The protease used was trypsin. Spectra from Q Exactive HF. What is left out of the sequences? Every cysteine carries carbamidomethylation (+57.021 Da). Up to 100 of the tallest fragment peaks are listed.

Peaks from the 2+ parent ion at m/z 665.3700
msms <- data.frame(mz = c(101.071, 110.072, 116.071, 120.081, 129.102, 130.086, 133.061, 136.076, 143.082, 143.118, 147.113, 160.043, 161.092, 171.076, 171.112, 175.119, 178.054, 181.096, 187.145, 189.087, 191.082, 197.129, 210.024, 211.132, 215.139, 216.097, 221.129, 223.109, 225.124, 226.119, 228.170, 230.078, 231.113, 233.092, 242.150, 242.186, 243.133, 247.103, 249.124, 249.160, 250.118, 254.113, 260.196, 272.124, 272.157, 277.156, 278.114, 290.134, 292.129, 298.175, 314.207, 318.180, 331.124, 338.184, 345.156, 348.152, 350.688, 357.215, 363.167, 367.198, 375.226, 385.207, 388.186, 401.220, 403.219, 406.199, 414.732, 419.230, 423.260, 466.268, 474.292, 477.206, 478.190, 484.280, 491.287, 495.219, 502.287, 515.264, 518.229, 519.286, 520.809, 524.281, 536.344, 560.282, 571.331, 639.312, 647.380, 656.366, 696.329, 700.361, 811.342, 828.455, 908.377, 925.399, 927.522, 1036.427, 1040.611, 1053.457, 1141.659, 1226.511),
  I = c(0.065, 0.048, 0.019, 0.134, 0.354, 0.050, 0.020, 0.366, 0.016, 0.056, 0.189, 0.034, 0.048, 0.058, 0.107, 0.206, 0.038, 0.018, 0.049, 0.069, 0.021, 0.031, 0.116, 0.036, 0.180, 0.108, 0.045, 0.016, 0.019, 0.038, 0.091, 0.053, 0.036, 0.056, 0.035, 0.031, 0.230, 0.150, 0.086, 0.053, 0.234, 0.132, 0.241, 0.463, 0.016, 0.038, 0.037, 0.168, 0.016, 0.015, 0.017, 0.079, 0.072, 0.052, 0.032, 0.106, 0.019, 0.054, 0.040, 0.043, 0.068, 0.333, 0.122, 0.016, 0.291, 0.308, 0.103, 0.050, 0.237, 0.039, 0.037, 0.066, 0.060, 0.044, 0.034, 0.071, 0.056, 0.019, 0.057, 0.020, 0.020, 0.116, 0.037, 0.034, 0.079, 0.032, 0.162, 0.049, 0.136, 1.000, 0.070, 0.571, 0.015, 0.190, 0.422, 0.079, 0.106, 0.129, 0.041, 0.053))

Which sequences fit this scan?
#1 STTLVKPAEVER: high

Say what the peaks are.
175.119 y1 +R, 700.361 y6, 350.688 y6^2, 828.455 y7 +K, 414.732 y7^2, 1040.611 y9 +LV, 520.809 y9^2, 1141.659 y10 +T, 571.331 y10^2, 189.087 b2 +ST, 290.134 b3 +T, 403.219 b4 +L, 502.287 b5 +V, 927.522 b9, 171.076 b2-H2O, 272.124 b3-H2O, 385.207 b4-H2O, 484.280 b5-H2O, 161.092 a2, 375.226 a4, 474.292 a5, 656.366 parent-H2O^2, 314.207 TLV internal
Further peaks fit a co-eluting peptide: NYQNDGDSVYR [z=2] - 278.114 b2, 338.184 y2, 524.281 y4, 639.312 y5, 696.329 y6, 925.399 y8, 1053.457 y9